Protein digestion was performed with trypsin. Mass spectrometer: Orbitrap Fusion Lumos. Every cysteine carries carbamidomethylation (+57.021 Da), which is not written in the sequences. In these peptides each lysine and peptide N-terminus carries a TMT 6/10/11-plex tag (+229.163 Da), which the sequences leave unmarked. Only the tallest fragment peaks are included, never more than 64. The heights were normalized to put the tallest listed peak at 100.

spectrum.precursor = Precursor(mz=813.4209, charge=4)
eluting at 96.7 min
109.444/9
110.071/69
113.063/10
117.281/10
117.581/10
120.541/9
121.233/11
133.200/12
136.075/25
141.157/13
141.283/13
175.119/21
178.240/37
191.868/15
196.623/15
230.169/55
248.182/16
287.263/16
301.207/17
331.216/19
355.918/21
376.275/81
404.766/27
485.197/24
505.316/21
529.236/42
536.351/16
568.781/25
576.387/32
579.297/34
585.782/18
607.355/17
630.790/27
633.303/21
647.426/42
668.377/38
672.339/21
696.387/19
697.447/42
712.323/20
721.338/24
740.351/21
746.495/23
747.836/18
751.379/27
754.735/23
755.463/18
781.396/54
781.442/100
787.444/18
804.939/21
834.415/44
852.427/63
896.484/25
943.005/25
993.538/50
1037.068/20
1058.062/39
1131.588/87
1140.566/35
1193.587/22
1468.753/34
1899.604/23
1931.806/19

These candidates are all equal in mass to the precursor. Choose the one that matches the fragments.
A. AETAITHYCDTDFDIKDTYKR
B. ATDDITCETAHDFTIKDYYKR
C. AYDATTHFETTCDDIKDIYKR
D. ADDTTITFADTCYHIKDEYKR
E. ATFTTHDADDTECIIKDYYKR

C = AYDATTHFETTCDDIKDIYKR. Looking at matched b and y ions, we get 2 for A, 2 for B, 14 for C, 2 for D and 2 for E.

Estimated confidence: very strong, 99%
Explained peaks:
mz,ion
110.071,immonium H
136.075,immonium Y
175.119,y1
230.169,intact tag
301.207,b1
404.766,y4++
568.781,b8++
579.297,b3
633.303,b9++
697.447,y7++
751.379,b5
754.735,y14+++
834.415,b6-H2O
852.427,b6
943.005,y11++
993.538,y12++
1058.062,y13++
1131.588,y14++